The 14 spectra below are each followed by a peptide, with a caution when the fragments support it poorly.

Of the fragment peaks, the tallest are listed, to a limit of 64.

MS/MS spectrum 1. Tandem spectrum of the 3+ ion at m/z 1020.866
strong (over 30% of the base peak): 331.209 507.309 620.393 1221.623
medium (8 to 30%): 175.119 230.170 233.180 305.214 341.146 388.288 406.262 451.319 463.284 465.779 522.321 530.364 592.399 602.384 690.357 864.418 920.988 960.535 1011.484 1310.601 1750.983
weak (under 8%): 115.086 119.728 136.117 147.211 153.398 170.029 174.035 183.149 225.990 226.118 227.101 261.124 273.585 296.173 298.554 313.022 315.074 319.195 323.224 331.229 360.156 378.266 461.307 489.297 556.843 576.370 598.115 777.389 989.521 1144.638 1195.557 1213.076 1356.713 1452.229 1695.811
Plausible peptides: {"[+304.2071]-TTLPQDC[+45.9877]SNPK[+304.2071]PIFSSPFN[+0.9840]GVR": "90%"}
Fragment matches: y1 at 175.119, y3 at 331.209, y6 at 690.357, y7 at 777.389, y8 at 864.418, y9 at 1011.484, y11 at 1221.623, y13 at 1750.983, b1 at 406.262, b2 at 507.309, b3 at 620.393, b6 at 960.535, b9 at 1310.601, b2-H2O at 489.297, b3-H2O at 602.384, a1 at 378.266, a3 at 592.399, internal PQ at 226.118, internal PQD at 341.146, internal PFN[+0.9840] at 360.156, internal PK[+304.2071] at 530.364, tag ion at 305.214

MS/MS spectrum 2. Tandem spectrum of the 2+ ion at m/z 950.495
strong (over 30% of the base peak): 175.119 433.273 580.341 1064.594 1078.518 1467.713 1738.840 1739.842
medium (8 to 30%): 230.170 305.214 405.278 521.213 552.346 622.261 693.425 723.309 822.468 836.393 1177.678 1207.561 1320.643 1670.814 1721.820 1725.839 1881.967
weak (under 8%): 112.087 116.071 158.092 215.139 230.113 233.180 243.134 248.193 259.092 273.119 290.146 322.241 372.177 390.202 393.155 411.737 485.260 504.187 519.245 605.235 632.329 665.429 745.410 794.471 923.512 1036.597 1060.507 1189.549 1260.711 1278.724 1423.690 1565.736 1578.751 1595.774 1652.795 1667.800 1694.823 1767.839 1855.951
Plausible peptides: {"[+304.2071]-QFLEELLTTQCDR": "90%"}
Fragment matches: y1 at 175.119, y2 at 290.146, y3 at 393.155, y4 at 521.213, y5 at 622.261, y6 at 723.309, y7 at 836.393, y9 at 1078.518, y10 at 1207.561, y11 at 1320.643, y12 at 1467.713, b1 at 433.273, b2 at 580.341, b3 at 693.425, b4 at 822.468, b6 at 1064.594, b7 at 1177.678, b8 at 1278.724, y1-NH3 at 158.092, y2-NH3 at 273.119, y4-NH3 at 504.187, y5-NH3 at 605.235, y9-H2O at 1060.507, y10-H2O at 1189.549, b8-H2O at 1260.711, a1 at 405.278, a2 at 552.346, a3 at 665.429, a4 at 794.471, a6 at 1036.597, internal LT at 215.139, internal TQ at 230.113, internal LE at 243.134, internal EE at 259.092, internal LEE at 372.177, internal FLE at 390.202, internal LEEL at 485.260, internal FLEE at 519.245, Imm-R-NH3 at 112.087, tag ion at 305.214

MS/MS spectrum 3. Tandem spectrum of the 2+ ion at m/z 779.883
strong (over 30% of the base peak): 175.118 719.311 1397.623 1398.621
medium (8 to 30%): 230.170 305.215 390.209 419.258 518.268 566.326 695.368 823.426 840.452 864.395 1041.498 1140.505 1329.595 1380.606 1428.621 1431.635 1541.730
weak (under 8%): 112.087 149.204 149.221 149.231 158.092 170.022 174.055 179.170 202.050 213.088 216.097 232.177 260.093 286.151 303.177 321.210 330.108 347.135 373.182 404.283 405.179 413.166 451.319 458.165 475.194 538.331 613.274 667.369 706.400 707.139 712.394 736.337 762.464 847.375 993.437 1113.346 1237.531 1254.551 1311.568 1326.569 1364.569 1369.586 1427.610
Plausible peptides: {"[TMTpro]-NFEQW[Dioxidation]QSQR": "90%"}
Source protein: NEDD4-like E3 ubiquitin-protein ligase WWP1 (Wwp1, Q8BZZ3)
Fragment matches: y1 at 175.118, y2 at 303.177, y3 at 390.209, y4 at 518.268, y5 at 736.337, y6 at 864.395, y7 at 993.437, y8 at 1140.505, b1 at 419.258, b2 at 566.326, b3 at 695.368, b4 at 823.426, b5 at 1041.498, y1-NH3 at 158.092, y2-NH3 at 286.151, y3-NH3 at 373.182, y5-NH3 at 719.311, y6-NH3 at 847.375, a2 at 538.331, a3 at 667.369, internal QS at 216.097, internal QW[Dioxidation] at 347.135, internal FEQ at 405.179, internal QW[Dioxidation]Q at 475.194, Imm-R-NH3 at 112.087, tag ion at 305.215

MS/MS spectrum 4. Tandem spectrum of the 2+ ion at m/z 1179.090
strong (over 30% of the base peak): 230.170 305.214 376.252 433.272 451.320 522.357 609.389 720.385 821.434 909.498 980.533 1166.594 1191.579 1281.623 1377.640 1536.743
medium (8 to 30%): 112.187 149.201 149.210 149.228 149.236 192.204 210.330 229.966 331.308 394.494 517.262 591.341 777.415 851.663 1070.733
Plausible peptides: {"[TMTpro]-AGGTETPSAN[Deamidated]GEAGGGESAK[TMTpro]": "99%"}
Source protein: DnaJ homolog subfamily B member 12 (Dnajb12, Q9QYI4)
Fragment matches: y1 at 451.320, y2 at 522.357, y3 at 609.389, y7 at 909.498, y8 at 980.533, y10 at 1166.594, y11 at 1281.623, y14 at 1536.743, b1 at 376.252, b2 at 433.272, b4 at 591.341, b5 at 720.385, b6 at 821.434, b10 at 1191.579, b12 at 1377.640, tag ion at 305.214

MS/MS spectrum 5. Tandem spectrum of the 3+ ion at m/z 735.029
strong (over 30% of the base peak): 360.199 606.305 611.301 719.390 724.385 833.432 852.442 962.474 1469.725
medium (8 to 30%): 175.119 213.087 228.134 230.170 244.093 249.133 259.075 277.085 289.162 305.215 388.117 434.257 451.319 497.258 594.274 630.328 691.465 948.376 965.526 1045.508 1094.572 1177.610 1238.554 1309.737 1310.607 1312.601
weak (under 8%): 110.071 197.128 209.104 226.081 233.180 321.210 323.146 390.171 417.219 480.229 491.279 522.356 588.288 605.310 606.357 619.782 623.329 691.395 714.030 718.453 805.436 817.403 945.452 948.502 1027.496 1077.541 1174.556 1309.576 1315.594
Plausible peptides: {"[TMTpro]-EGDLNEM[Oxidation]EIQLNHANR": "99%"}
Peptide ends: one end was not made by the enzyme
Fragment matches: y1 at 175.119, y2 at 289.162, y3 at 360.199, y4 at 497.258, y4++ at 249.133, y5 at 611.301, y6 at 724.385, y7 at 852.442, y8 at 965.526, y9 at 1094.572, b1 at 434.257, b2 at 491.279, b3 at 606.305, b4 at 719.390, b5 at 833.432, b6 at 962.474, b8 at 1238.554, y4-NH3 at 480.229, y5-NH3 at 594.274, y8-NH3 at 948.502, y9-NH3 at 1077.541, y10-CH4SO at 1177.610, b6-NH3 at 945.452, b7-CH4SO at 1045.508, b8-CH4SO at 1174.556, a4 at 691.395, a5 at 805.436, internal HA at 209.104, internal NE-H2O at 226.081, internal LN at 228.134, internal NE at 244.093, internal EM[Oxidation]-H2O at 259.075, internal EM[Oxidation] at 277.085, internal NHA at 323.146, internal M[Oxidation]EI at 390.171, Imm-H at 110.071, tag ion at 305.215

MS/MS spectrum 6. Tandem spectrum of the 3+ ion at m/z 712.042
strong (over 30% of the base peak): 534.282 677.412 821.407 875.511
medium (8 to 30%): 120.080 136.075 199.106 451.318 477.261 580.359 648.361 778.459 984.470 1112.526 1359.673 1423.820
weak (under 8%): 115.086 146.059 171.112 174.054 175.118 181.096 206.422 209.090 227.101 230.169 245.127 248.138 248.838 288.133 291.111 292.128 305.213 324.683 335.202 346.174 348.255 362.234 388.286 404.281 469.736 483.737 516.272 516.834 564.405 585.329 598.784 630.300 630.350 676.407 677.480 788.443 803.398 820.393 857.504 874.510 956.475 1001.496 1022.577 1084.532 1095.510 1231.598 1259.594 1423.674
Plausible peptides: {"[TMTpro]-GDGPW[Trp->Kynurenin]YQFPTPEK[TMTpro]": "90%"}
Source protein: NADH dehydrogenase [ubiquinone] 1 beta subcomplex subunit 5, mitochondrial (Ndufb5, Q9CQH3)
Fragment matches: y1 at 451.318, y2 at 580.359, y3 at 677.412, y4 at 778.459, y5 at 875.511, y6 at 1022.577, b1 at 362.234, b2 at 477.261, b3 at 534.282, b5 at 821.407, b6 at 984.470, b7 at 1112.526, b8 at 1259.594, y5-H2O at 857.504, b3-H2O at 516.272, b5-H2O at 803.398, b7-NH3 at 1095.510, a6 at 956.475, a7 at 1084.532, a8 at 1231.598, internal PT-CO at 171.112, internal PT-H2O at 181.096, internal PT at 199.106, internal PE-H2O at 209.090, internal PE at 227.101, internal FP at 245.127, internal PW[Trp->Kynurenin] at 288.133, internal YQ at 292.128, internal FPT at 346.174, Imm-F at 120.080, Imm-Y at 136.075, tag ion at 305.213

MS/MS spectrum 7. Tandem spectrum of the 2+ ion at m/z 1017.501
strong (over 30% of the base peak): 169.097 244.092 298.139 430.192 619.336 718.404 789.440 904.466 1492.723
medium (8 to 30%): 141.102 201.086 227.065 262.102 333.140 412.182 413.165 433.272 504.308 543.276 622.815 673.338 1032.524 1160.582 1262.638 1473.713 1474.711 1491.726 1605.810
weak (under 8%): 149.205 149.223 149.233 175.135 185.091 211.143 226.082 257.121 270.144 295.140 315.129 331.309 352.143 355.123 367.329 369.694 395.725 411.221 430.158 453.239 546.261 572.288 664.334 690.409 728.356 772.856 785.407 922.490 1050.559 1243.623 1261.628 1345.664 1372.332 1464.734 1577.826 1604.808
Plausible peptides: {"[TMTpro]-QADVADQQTTELPAEN": "99%"}
Source protein: Non-histone chromosomal protein HMG-14 (Hmgn1, P18608); Peptide ends: one end was not made by the enzyme
Fragment matches: y2 at 262.102, y3 at 333.140, y4 at 430.192, y5 at 543.276, b1 at 433.272, b2 at 504.308, b3 at 619.336, b4 at 718.404, b5 at 789.440, b6 at 904.466, b7 at 1032.524, b8 at 1160.582, b9 at 1261.628, b11 at 1491.726, b12 at 1604.808, y2-H2O at 244.092, y3-H2O at 315.129, y4-H2O at 412.182, y4-NH3 at 413.165, b9-H2O at 1243.623, b11-H2O at 1473.713, a4 at 690.409, internal PA-CO at 141.102, internal PA at 169.097, internal AE at 201.086, internal LP at 211.143, internal QQ at 257.121, internal PAE at 298.139, internal ELPA at 411.221

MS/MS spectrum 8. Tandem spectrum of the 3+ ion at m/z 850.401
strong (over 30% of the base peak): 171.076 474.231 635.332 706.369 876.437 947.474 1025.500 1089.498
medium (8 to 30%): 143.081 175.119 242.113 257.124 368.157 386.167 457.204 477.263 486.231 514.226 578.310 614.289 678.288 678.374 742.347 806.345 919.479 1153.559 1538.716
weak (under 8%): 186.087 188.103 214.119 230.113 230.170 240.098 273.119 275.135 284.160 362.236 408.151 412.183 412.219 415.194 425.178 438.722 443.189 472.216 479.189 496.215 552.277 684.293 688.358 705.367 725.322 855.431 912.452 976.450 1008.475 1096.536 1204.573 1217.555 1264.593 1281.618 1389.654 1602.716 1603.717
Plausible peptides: {"[TMTpro]-GDTGAP[Oxidation]GAP[Oxidation]GSQGAP[Oxidation]GLQGM[Oxidation]P[Oxidation]GER": "75%"}
Fragment matches: y1 at 175.119, y4 at 474.231, y6 at 678.288, y7 at 806.345, y9 at 976.450, y10 at 1089.498, y12 at 1217.555, y16 at 1602.716, b1 at 362.236, b2 at 477.263, b3 at 578.310, b4 at 635.332, b5 at 706.369, b7 at 876.437, b8 at 947.474, b11 at 1204.573, b13 at 1389.654, y4-NH3 at 457.204, y6-CH4SO at 614.289, y7-CH4SO at 742.347, y8-CH4SO at 855.431, y9-CH4SO at 912.452, y10-CH4SO at 1025.500, y11-CH4SO at 1096.536, y12-CH4SO at 1153.559, y13-CH4SO at 1281.618, y16-CH4SO at 1538.716, b5-H2O at 688.358, a5 at 678.374, a8 at 919.479, internal P[Oxidation]G-CO at 143.081, internal P[Oxidation]G at 171.076, internal QG at 186.087, internal TGA at 230.113, internal GAP[Oxidation] at 242.113, internal QGA at 257.124, internal GSQ at 273.119, internal P[Oxidation]GL at 284.160, internal P[Oxidation]GSQ at 386.167, internal P[Oxidation]GAP[Oxidation]G at 412.183, internal P[Oxidation]GLQ at 412.219, internal P[Oxidation]GSQG at 443.189, internal P[Oxidation]GSQGA at 514.226, y16 13C at 1603.717

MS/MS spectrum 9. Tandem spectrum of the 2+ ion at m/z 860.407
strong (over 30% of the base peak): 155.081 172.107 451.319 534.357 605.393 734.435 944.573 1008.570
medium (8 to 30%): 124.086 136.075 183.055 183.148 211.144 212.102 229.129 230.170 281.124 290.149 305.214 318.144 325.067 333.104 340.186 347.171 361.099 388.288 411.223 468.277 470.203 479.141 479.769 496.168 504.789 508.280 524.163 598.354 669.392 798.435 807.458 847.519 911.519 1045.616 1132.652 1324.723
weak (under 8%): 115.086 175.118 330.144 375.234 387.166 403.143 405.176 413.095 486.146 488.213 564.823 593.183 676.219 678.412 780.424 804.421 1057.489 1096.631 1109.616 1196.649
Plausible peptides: {"C[+45.9877]GPGYSTPLEAM[+15.9949]K[+304.2071]": "90%"}
Source protein: Methanethiol oxidase (Selenbp1, P17563)
Fragment matches: y1 at 451.319, y2 at 598.354, y3 at 669.392, y4 at 798.435, y5 at 911.519, y6 at 1008.570, y6++ at 504.789, y7 at 1109.616, y8 at 1196.649, b4 at 361.099, b5 at 524.163, y2-CH4SO at 534.357, y3-CH4SO at 605.393, y4-CH4SO at 734.435, y4-H2O at 780.424, y5-CH4SO at 847.519, y6-CH4SO at 944.573, y7-CH4SO at 1045.616, y8-CH4SO at 1132.652, b6-H2O at 593.183, a4 at 333.104, a5 at 496.168, internal GPG at 212.102, internal PGY at 318.144, internal PLE at 340.186, internal PGYS at 405.176, internal PLEA at 411.223, Imm-Y at 136.075, tag ion at 305.214

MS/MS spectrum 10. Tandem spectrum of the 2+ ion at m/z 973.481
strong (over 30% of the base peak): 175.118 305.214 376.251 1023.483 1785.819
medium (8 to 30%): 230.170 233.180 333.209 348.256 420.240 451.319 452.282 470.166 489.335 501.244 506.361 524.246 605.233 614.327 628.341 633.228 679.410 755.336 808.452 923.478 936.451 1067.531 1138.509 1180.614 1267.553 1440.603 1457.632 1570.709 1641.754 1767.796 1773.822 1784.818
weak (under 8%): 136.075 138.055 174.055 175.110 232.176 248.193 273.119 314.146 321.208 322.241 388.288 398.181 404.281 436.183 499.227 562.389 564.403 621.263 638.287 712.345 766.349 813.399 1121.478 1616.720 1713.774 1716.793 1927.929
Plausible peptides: {"[TMTpro]-ALW[Trp->Kynurenin]EDSGIQNAYDR": "90%"}
Source protein: Guanine nucleotide-binding protein subunit alpha-13 (Gna13, P27601)
Fragment matches: y1 at 175.118, y4 at 524.246, y5 at 638.287, y6 at 766.349, y8 at 936.451, y9 at 1023.483, y10 at 1138.509, y11 at 1267.553, y12 at 1457.632, y13 at 1570.709, b1 at 376.251, b2 at 489.335, b3 at 679.410, b4 at 808.452, b5 at 923.478, b7 at 1067.531, b8 at 1180.614, y2-NH3 at 273.119, y3-NH3 at 436.183, y5-NH3 at 621.263, y10-NH3 at 1121.478, y12-NH3 at 1440.603, a1 at 348.256, internal QNA at 314.146, Imm-Y at 136.075, tag ion at 305.214

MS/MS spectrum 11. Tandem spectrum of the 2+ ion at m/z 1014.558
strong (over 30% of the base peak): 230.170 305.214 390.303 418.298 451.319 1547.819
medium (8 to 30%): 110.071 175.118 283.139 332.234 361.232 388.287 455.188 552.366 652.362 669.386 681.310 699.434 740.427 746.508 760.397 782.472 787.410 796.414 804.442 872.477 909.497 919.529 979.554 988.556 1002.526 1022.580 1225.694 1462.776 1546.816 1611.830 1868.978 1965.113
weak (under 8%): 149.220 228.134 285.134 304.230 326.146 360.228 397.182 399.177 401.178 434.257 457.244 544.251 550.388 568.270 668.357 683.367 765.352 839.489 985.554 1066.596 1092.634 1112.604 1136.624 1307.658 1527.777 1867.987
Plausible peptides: {"[TMTpro]-LPGGNEIGM[Oxidation]VAW[Dioxidation]K[TMTpro]": "90%"}
Source protein: Acetyl-CoA carboxylase 1 (Acaca, Q5SWU9)
Fragment matches: y1 at 451.319, y2 at 669.386, y3 at 740.427, y4 at 839.489, b1 at 418.298, b6 at 872.477, b7 at 985.554, y2-NH3 at 652.362, y6-CH4SO at 979.554, y7-CH4SO at 1092.634, y12-CH4SO at 1546.816, a1 at 390.303, internal PGGN at 326.146, internal PGGNE at 455.188, internal PGGNEI at 568.270, tag ion at 305.214

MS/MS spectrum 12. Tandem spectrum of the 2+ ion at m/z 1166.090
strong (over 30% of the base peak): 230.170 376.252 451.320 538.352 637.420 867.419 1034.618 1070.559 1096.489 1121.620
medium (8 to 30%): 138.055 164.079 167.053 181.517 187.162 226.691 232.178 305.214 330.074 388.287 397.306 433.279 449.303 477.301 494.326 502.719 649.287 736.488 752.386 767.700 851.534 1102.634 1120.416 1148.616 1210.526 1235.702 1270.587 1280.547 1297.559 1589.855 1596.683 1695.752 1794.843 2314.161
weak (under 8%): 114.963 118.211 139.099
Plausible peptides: {"[TMTpro]-ATW[Dioxidation]GDGGDNSPSNVVSK[TMTpro]": "90%"}
Source protein: Synaptosomal-associated protein 23 (Snap23, O09044)
Fragment matches: y1 at 451.320, y2 at 538.352, y3 at 637.420, y4 at 736.488, y7 at 1034.618, y9 at 1235.702, b1 at 376.252, b2 at 477.301, b4 at 752.386, b5 at 867.419, b8 at 1096.489, b9 at 1210.526, b10 at 1297.559, b10-NH3 at 1280.547, a2 at 449.303, tag ion at 305.214

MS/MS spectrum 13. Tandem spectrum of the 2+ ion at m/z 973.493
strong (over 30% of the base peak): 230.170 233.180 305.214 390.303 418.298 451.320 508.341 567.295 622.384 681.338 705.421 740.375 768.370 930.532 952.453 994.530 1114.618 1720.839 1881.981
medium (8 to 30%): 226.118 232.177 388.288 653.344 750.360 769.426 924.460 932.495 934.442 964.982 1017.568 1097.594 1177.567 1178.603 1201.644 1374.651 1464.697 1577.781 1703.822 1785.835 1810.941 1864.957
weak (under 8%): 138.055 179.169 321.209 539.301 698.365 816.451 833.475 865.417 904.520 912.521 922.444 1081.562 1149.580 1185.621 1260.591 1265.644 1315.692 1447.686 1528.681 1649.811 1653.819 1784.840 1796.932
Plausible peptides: {"[+304.2071]-LC[+45.9877]NSPSPQM[+15.9949]NGK[+304.2071]": "90%"}
Source protein: Thrombospondin-1 (Thbs1, P35441)
Fragment matches: y1 at 451.320, y2 at 508.341, y3 at 622.384, y4 at 769.426, y6 at 994.530, y7 at 1081.562, y9 at 1265.644, y11 at 1528.681, b1 at 418.298, b2 at 567.295, b3 at 681.338, b4 at 768.370, b5 at 865.417, b6 at 952.453, b8 at 1177.567, y4-CH4SO at 705.421, y5-CH4SO at 833.475, y6-CH4SO at 930.532, y7-CH4SO at 1017.568, y8-CH4SO at 1114.618, y9-CH4SO at 1201.644, y10-CH4SO at 1315.692, y11-CH4SO at 1464.697, b4-H2O at 750.360, b6-H2O at 934.442, b10-CH4SO at 1374.651, a1 at 390.303, a2 at 539.301, a3 at 653.344, a4 at 740.375, a6 at 924.460, precursor-NH3++ at 964.982, internal PQ at 226.118, tag ion at 305.214

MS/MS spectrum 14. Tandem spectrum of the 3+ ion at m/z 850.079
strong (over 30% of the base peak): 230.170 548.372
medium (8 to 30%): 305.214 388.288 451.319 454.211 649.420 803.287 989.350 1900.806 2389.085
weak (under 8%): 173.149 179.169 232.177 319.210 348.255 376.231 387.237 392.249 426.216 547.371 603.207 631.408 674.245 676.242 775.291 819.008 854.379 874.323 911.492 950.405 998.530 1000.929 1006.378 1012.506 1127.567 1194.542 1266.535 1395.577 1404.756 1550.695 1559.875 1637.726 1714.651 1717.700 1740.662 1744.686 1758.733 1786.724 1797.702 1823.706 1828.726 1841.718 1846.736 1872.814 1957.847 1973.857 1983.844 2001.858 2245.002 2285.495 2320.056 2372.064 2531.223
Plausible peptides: {"[+304.2071]-C[+45.9877]C[+45.9877]AEADK[+304.2071]ESC[+45.9877]LTPK[+304.2071]": "90%"}
Source protein: Albumin (Alb, P07724)
Fragment matches: y1 at 451.319, y2 at 548.372, y3 at 649.420, y5 at 911.492, y6 at 998.530, y7 at 1127.567, y8 at 1559.875, b1 at 454.211, b2 at 603.207, b3 at 674.245, b4 at 803.287, b5 at 874.323, b6 at 989.350, b8 at 1550.695, b9 at 1637.726, b10 at 1786.724, b11++ at 950.405, b12++ at 1000.929, y3-H2O at 631.408, b12-NH3 at 1983.844, a1 at 426.216, a4 at 775.291, a10 at 1758.733, tag ion at 305.214

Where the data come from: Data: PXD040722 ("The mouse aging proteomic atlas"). Species of origin: Mus musculus. Protease used: trypsin. Instrument = Orbitrap Fusion Lumos.